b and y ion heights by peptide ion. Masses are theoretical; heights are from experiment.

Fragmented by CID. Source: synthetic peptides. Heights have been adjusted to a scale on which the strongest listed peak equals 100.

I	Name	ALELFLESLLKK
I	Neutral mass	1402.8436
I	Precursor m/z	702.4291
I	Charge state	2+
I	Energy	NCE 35
mz	I	annotation
977.603	100	y8
830.535	82	y7
610.368	78	y10²⁺
588.408	51	y5
717.451	40	y6
1090.687	39	y9
545.847	38	y9²⁺
574.324	25	b5
314.171	24	b3
687.408	22	b6
1219.730	22	y10
666.911	18	y11²⁺
427.255	15	b4
816.450	14	b7
1129.650	13	b10
501.376	11	y4
275.208	10	y2
1016.566	10	b9
388.292	10	y3
489.305	8	y8²⁺
903.482	7	b8
1257.745	5	b11
629.376	3	b11²⁺
415.771	3	y7²⁺
359.229	1	y6²⁺
//

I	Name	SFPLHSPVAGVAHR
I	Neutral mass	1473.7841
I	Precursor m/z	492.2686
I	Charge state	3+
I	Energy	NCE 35
mz	I	annotation
620.849	100	y12²⁺
539.305	8	y5
383.215	8	y3
515.781	7	y10²⁺
610.342	6	y6
235.108	6	b2
305.675	4	y6²⁺
447.251	3	y9²⁺
572.323	3	y11²⁺
270.156	3	y5²⁺
806.463	2	y8
468.751	2	b9²⁺
312.178	2	y2
546.795	2	b11²⁺
482.283	2	y4
865.457	2	b8
433.232	1	b8²⁺
650.844	1	b13²⁺
582.303	1	b5
582.314	1	b12²⁺
893.495	1	y9
993.515	1	b10
445.245	1	b4
403.735	1	y8²⁺
936.494	1	b9
175.119	1	y1
241.645	1	y4²⁺
192.111	1	y3²⁺
332.160	1	b3
709.410	1	y7
497.261	1	b10²⁺
669.336	1	b6
355.209	1	y7²⁺
1030.554	1	y10
156.593	1	y2²⁺
1092.584	1	b11
766.388	1	b7
694.383	1	y13²⁺
1163.621	1	b12
//

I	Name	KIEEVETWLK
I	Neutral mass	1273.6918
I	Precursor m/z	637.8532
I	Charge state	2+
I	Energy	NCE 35
mz	I	annotation
1033.520	100	y8
1146.604	67	y9
904.477	31	y7
1015.509	28	b8
547.324	26	y4
775.435	26	y6
1128.594	25	b9
676.366	21	y5
728.383	12	b6
599.340	9	b5
829.430	8	b7
446.276	7	y3
260.197	7	y2
242.186	6	b2
371.229	5	b3
500.271	5	b4
573.806	1	y9²⁺
564.800	1	b9²⁺
508.258	1	b8²⁺
517.264	1	y8²⁺
300.174	1	b5²⁺
415.219	1	b7²⁺
388.221	1	y6²⁺
//

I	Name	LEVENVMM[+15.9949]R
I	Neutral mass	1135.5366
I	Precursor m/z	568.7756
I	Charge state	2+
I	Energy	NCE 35
mz	I	annotation
894.417	100	y7
453.195	61	y3
795.349	59	y6
666.306	53	y5
243.134	47	b2
447.712	43	y7²⁺
552.263	27	y4
471.245	23	b4
684.356	20	b6
322.154	15	y2
512.234	11	y8²⁺
342.202	11	b3
962.432	10	b8
175.119	8	y1
815.397	6	b7
585.288	5	b5
1023.460	2	y8
398.178	2	y6²⁺
333.657	1	y5²⁺
//

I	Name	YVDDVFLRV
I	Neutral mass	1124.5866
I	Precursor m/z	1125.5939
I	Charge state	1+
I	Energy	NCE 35
mz	I	annotation
748.435	100	y6
633.408	99	y5
534.340	27	y4
1008.515	22	b8
863.462	6	y7
493.193	5	b4
852.414	4	b7
592.261	3	b5
739.330	3	b6
387.271	1	y3
962.531	1	y8
378.166	1	b3
//

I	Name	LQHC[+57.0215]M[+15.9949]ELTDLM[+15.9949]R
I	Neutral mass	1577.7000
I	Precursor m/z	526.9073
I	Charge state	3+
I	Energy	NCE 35
mz	I	annotation
651.313	100	y5
464.704	62	b7²⁺
520.741	54	y8²⁺
515.228	41	b8²⁺
550.265	36	y4
408.162	29	b6²⁺
815.317	19	b6
435.238	19	y3
572.742	14	b9²⁺
669.286	10	y10²⁺
326.160	8	y5²⁺
764.397	8	y6
600.757	6	y9²⁺
928.402	6	b7
379.209	5	b3
322.154	5	y2
242.150	4	b2
343.641	4	b5²⁺
382.702	4	y6²⁺
733.315	3	y11²⁺
175.119	3	y1
447.223	3	y7²⁺
686.275	3	b5
629.284	3	b10²⁺
893.440	2	y7
218.123	2	y3²⁺
275.636	1	y4²⁺
539.240	1	b4
270.123	1	b4²⁺
1029.449	1	b8
1144.476	1	b9
190.108	1	b3²⁺
1040.475	1	y8
//

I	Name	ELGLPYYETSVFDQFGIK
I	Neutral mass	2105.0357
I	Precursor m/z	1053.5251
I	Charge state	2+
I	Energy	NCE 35
mz	I	annotation
847.409	100	y14²⁺
1693.811	79	y14
854.441	31	y7
1141.589	22	y10
1433.695	22	y12
1270.631	22	y11
953.509	16	y8
1040.541	14	y9
707.372	12	y6
903.951	9	y15²⁺
965.461	8	b8
1252.610	7	b11
413.239	7	b4
932.462	6	y16²⁺
592.345	5	y5
836.419	4	b7
464.287	4	y4
1514.705	3	b13
1596.758	3	y13
1399.678	3	b12
1959.938	3	b17
1789.832	2	b15
1153.541	2	b10
673.356	2	b6
1642.764	2	b14
1863.916	2	y16
317.218	1	y3
571.298	1	y10²⁺
510.292	1	b5
1066.509	1	b9
1846.853	1	b16
1806.895	1	y15
300.155	1	b3
717.351	1	y12²⁺
//

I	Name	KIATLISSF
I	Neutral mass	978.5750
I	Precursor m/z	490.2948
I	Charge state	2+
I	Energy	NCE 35
mz	I	annotation
640.439	100	b6
340.150	49	y3
814.503	28	b8
527.355	27	b5
453.234	21	y4
727.471	20	b7
166.086	19	y1
253.118	16	y2
667.366	10	y6
414.271	8	b4
313.223	8	b3
566.318	8	y5
738.403	4	y7
242.186	2	b2
407.755	2	b8²⁺
320.723	1	b6²⁺
364.239	1	b7²⁺
851.487	1	y8
264.181	1	b5²⁺
//

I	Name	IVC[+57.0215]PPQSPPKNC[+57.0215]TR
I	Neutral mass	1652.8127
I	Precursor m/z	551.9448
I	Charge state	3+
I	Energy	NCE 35
mz	I	annotation
721.337	100	y12²⁺
373.190	13	b3
213.160	6	b2
770.872	4	y13²⁺
592.796	3	y10²⁺
436.724	1	y7²⁺
480.240	1	y8²⁺
544.269	1	y9²⁺
470.243	1	b4
872.441	1	y7
689.834	1	b12²⁺
782.387	1	b7
276.167	1	y2
175.119	1	y1
695.354	1	b6
436.197	1	y3
740.358	1	b13²⁺
879.439	1	b8
388.198	1	y6²⁺
567.296	1	b5
775.388	1	y6
959.473	1	y8
275.624	1	y4²⁺
1184.584	1	y10
339.671	1	y5²⁺
//

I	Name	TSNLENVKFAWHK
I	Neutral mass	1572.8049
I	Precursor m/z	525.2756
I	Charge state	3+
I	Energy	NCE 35
mz	I	annotation
693.370	100	y11²⁺
636.348	30	y10²⁺
736.886	29	y12²⁺
579.806	17	y9²⁺
189.087	12	b2
515.285	4	y8²⁺
714.357	4	b12²⁺
416.214	4	b4
688.357	3	y5
458.264	2	y7²⁺
303.130	2	b3
659.299	2	b6
470.251	1	y3
344.682	1	y5²⁺
408.729	1	y6²⁺
541.288	1	y4
758.368	1	b7
645.828	1	b11²⁺
284.172	1	y2
816.452	1	y6
886.463	1	b8
1290.648	1	b11
271.148	1	y4²⁺
552.788	1	b10²⁺
545.257	1	b5
1029.563	1	y8
1104.568	1	b10
1158.605	1	y9
//

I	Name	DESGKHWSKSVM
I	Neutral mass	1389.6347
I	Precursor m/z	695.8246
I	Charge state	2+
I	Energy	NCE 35
mz	I	annotation
621.299	100	b11²⁺
638.311	36	y11²⁺
573.790	20	y10²⁺
874.424	18	y7
528.249	16	b9²⁺
571.765	15	b10²⁺
840.363	11	b7
737.365	9	y6
654.284	8	b6
1055.490	7	b9
551.286	7	y5
927.396	7	b8
464.201	4	b8²⁺
464.254	4	y4
517.225	4	b5
530.274	3	y9²⁺
245.077	2	b2
389.130	2	b4
1146.572	2	y10
1002.519	2	y8
1059.540	2	y9
249.127	2	y2
1142.522	1	b10
332.109	1	b3
1241.591	1	b11
437.716	1	y7²⁺
336.159	1	y3
369.186	1	y6²⁺
//

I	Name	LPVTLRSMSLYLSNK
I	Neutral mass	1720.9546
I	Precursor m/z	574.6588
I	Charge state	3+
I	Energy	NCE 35
mz	I	annotation
756.416	100	y13²⁺
804.943	63	y14²⁺
706.882	53	y12²⁺
656.358	10	y11²⁺
624.335	8	y5
824.451	7	y7
461.272	6	y4
493.279	5	b9²⁺
211.144	4	b2
631.352	4	b11²⁺
549.821	4	b10²⁺
731.410	4	b13²⁺
599.816	3	y10²⁺
737.419	3	y6
348.188	3	y3
985.550	2	b9
788.432	2	b14²⁺
310.213	2	b3
449.763	2	b8²⁺
412.729	2	y7²⁺
312.671	2	y5²⁺
687.894	1	b12²⁺
1098.634	1	b10
898.518	1	b8
340.726	1	b6²⁺
524.344	1	b5
261.156	1	y2
767.477	1	b7
478.250	1	y8²⁺
384.242	1	b7²⁺
1042.524	1	y9
369.213	1	y6²⁺
1261.697	1	b11
680.445	1	b6
955.492	1	y8
1198.625	1	y10
231.140	1	y4²⁺
//